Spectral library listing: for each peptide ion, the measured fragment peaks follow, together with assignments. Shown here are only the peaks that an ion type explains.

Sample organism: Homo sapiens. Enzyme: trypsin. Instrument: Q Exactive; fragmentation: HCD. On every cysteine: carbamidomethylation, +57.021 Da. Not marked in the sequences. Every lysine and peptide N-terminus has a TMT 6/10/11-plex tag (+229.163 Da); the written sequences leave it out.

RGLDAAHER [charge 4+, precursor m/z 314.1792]
175.119|0.25 (y1+)
221.114|0.19 (y3++)
222.149|0.05 (b2++)
230.170|0.20 (whole tag)
304.162|0.27 (y2+)
336.205|1.00 (b4++)
371.724|0.20 (b5++)
407.243|0.06 (b6++)
441.218|0.08 (y3+)
671.404|0.05 (b4+)
Posterior probability: 0.99

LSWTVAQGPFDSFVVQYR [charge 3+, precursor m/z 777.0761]
120.081|0.26 (imm. F)
155.081|0.15 (int(GP))
158.092|0.09 (y1-NH3+)
175.119|0.21 (y1+)
200.103|0.11 (int(AQ))
217.134|0.28 (int(PF-CO))
228.134|0.07 (int(VQ))
230.170|0.43 (whole tag)
235.108|0.06 (int(SF))
245.128|0.06 (int(PF))
257.124|0.05 (int(AQG))
302.150|0.05 (int(GPF))
315.260|0.10 (a1+)
321.156|0.10 (y2-NH3+)
332.125|0.06 (int(FDS-H2O))
334.175|0.06 (int(SFV))
338.182|0.13 (y2+)
343.254|0.23 (b1+)
350.135|0.06 (int(FDS))
360.156|0.24 (int(PFD))
417.177|0.08 (int(GPFD))
430.287|0.35 (b2+)
449.212|0.07 (y3-NH3+)
466.241|0.20 (y3+)
565.310|0.30 (y4+)
588.369|0.14 (a3+)
598.355|0.06 (b3-H2O+)
616.365|0.33 (b3+)
664.378|0.29 (y5+)
689.417|0.09 (a4+)
699.403|0.55 (b4-H2O+)
717.413|1.00 (b4+)
788.487|0.09 (a5+)
798.471|0.17 (b5-H2O+)
811.446|0.24 (y6+)
816.482|0.54 (b5+)
887.519|0.35 (b6+)
898.479|0.54 (y7+)
987.581|0.06 (a7+)
1013.507|0.32 (y8+)
1015.584|0.15 (b7+)
1072.598|0.13 (b8+)
1160.571|0.19 (y9+)
1257.625|0.24 (y10+)
1314.647|0.25 (y11+)
1425.688|0.05 (y12-NH3+)
Posterior probability: 0.99